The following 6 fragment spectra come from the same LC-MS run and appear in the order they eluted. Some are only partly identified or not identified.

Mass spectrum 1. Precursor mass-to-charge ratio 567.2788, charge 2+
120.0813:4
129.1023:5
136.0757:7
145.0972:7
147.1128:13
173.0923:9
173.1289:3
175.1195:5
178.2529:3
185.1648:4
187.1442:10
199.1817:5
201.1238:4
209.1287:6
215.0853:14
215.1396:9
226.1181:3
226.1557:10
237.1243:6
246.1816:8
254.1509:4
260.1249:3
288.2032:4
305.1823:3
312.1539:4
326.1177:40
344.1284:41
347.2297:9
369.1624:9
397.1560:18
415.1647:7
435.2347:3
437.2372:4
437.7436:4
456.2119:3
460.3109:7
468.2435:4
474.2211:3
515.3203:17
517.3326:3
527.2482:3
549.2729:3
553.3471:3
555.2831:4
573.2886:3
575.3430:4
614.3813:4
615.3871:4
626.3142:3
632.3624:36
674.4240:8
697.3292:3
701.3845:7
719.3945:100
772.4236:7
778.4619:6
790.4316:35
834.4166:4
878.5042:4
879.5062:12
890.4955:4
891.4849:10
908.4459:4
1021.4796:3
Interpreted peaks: y1 147.1128, y2 246.1816, y3 347.2297, y4 460.3109, y5 575.3430, y6 632.3624, y7 719.3945, y8 790.4316, y9 891.4849, b3 344.1284, b4 415.1647, y1-H2O 129.1023, y7-H2O 701.3845, y8-H2O 772.4236, y9-H2O^2+ 437.2372, b3-H2O 326.1177, b4-H2O 397.1560, a2 215.0853, internal TA-CO 145.0972, internal TA 173.0923, internal VT-CO 173.1289, internal LT-CO 187.1442, internal VT 201.1238, internal LT 215.1396, internal TAS 260.1249
Putative IDs:
1) C(pyrocam)VTASGDLTVK, probability 75%

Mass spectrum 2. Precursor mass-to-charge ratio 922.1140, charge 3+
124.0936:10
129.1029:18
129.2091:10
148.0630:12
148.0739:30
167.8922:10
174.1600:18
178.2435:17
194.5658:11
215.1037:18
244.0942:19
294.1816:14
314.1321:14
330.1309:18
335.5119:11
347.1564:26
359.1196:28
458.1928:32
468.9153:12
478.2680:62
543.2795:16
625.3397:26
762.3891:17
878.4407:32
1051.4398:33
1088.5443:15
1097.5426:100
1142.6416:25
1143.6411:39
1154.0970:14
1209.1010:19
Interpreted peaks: y2 294.1816, y4 478.2680, y5 625.3397, y6 762.3891, y10 1142.6416, b2 215.1037, b3 330.1309, b4 458.1928, y1-H2O 129.1029, y21-NH3^2+ 1209.1010, internal DDQ 359.1196, y10 M+1 1143.6411
Putative IDs:
1) VDDQLPTDVEEHNEPGLLHFPSFK with an M+1 precursor, probability 80%
2) VDDQLPTDVEEHN(deam)EPGLLHFPSFK, probability 10%
The 1 Da shift has two readings: isotope or deamidation.

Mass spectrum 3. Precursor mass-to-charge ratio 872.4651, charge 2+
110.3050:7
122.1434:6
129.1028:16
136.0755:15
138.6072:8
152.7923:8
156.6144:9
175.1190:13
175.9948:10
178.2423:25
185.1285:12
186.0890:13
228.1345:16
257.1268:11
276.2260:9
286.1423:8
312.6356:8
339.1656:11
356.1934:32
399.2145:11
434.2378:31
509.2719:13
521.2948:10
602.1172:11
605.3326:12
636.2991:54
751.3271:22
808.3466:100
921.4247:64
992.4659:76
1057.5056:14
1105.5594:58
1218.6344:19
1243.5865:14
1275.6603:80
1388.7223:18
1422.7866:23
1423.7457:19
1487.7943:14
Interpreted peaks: y1 175.1190, y4 434.2378, y6 636.2991, y7 751.3271, y8 808.3466, y9 921.4247, y10 992.4659, y11 1105.5594, y12 1218.6344, y13 1275.6603, y14 1388.7223, b2 228.1345, b3 356.1934, b3-NH3 339.1656, b5-NH3 509.2719, internal LA 185.1285, internal IGN(deam) 286.1423
Putative IDs:
1) LNQLGLLAIGN(deam)SDTSAR, probability 99%

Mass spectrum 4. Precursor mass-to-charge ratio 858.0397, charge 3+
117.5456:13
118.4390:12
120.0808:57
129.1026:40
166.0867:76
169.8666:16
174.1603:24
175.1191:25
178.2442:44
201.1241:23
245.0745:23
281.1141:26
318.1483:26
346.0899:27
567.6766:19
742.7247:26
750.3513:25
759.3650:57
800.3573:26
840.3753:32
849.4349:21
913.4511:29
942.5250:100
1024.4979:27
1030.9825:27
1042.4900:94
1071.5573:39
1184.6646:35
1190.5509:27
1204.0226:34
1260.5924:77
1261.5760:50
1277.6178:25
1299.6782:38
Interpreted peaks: y1 166.0867, y2 281.1141, b6 800.3573, b7 913.4511, b8 1042.4900, b10 1260.5924, b12^2+ 759.3650, b17^2+ 1030.9825, b12-H2O^2+ 750.3513, internal DDD 346.0899, imm(F) 120.0808
Putative IDs:
1) EREQQELEFAKELADEDDDDF with an M+1 precursor, probability 90%

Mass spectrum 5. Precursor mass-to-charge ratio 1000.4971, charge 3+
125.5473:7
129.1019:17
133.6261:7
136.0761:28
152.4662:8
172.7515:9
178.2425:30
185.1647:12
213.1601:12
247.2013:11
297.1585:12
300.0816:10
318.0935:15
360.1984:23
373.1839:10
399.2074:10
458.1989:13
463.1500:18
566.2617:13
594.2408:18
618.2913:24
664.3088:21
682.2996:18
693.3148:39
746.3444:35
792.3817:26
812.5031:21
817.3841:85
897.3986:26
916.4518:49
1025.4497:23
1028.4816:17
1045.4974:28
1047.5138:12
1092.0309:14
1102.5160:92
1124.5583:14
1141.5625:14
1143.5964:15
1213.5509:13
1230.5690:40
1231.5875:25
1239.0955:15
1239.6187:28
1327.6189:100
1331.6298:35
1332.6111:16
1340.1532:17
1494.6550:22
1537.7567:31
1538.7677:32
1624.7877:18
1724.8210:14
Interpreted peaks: y3 360.1984, y5 618.2913, y6 746.3444, y7 817.3841, y8 916.4518, y9 1045.4974, y10 1102.5160, y11 1230.5690, y12 1331.6298, y19^2+ 1047.5138, b3 318.0935, b5 594.2408, b6 693.3148, b7 792.3817, y9-NH3 1028.4816, y11-NH3 1213.5509, b3-H2O 300.0816, b4-H2O 463.1500, internal LV-CO 185.1647, internal LV 213.1601, imm(Y) 136.0761
Putative IDs:
1) DDSYLVVLKPAGFVYTQGEVAQEEANR with an M+1 precursor, probability 99%

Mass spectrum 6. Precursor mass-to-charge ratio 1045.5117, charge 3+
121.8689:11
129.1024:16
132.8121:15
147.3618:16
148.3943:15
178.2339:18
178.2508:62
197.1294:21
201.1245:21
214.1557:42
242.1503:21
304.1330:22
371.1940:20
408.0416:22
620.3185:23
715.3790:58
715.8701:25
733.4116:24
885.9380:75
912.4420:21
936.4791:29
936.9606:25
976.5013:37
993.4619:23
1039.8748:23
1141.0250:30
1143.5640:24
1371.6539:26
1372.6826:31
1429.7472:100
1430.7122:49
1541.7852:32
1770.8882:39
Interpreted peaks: y5 620.3185, y6 733.4116, y12 1429.7472, y12^2+ 715.3790, y15 1770.8882, y15^2+ 885.9380, y16^2+ 936.4791, b2 242.1503, b20^2+ 1143.5640, a2 214.1557, internal LS 201.1245, internal IEQ 371.1940
Putative IDs:
1) QIIEQIEGGM(ox)FTPEDPDQLKDLSNMLR with an M+1 precursor, probability 90%

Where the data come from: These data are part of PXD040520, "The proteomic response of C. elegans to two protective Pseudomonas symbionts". In terms of species, the sample is from Caenorhabditis elegans. The study asks how two protective Pseudomonas isolates from the natural C. elegans microbiota change the host proteome. Wild-type worms were raised on peptone-free medium plates with lawns of P. lurida MYb11, P. fluorescens MYb115 or the control E. coli OP50, and were harvested as young adults, with four biological replicates per diet. Conditions of this sample: material: whole body; genotype: wild type; treatment: Escherichia coli OP50 (control); time: 12 h post L4 (young adult); medium: peptone-free medium plates. Proteins were proteolysed with trypsin. The mass spectrometer used was Orbitrap Fusion Lumos, with HCD as the fragmentation method.